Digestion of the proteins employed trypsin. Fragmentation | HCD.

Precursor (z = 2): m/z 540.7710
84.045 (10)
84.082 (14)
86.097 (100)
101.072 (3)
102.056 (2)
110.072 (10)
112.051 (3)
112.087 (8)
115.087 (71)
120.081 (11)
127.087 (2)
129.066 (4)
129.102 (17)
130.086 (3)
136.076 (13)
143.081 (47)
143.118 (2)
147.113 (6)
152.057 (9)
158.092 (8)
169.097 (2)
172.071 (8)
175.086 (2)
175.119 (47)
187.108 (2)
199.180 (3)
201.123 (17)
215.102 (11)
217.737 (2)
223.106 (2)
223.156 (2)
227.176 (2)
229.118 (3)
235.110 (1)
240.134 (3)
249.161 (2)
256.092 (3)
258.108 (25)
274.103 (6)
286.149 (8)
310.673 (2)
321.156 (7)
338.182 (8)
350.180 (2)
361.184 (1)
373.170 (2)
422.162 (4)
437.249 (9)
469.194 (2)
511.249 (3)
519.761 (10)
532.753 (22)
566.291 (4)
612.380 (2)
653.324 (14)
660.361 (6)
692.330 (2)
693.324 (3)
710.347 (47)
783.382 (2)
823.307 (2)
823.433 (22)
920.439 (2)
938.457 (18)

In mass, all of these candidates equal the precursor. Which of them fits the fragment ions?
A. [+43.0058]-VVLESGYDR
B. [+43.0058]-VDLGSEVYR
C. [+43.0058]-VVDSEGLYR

B, peptide [+43.0058]-VDLGSEVYR.

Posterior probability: 99%
Peak identities:
mz,ion
84.045,imm E-H2O
86.097,imm L/I
102.056,imm E
112.087,imm R-NH3
115.087,a1
136.076,imm Y
143.081,b1
158.092,y1-NH3
175.119,y1
201.123,DL-CO internal
229.118,DL internal
256.092,GSE-H2O internal
258.108,b2
274.103,GSE internal
321.156,y2-NH3
338.182,y2
373.170,DLGS internal
437.249,y3
566.291,y4
653.324,y5
692.330,y6-H2O
693.324,y6-NH3
710.347,y6
823.433,y7
920.439,y8-H2O
938.457,y8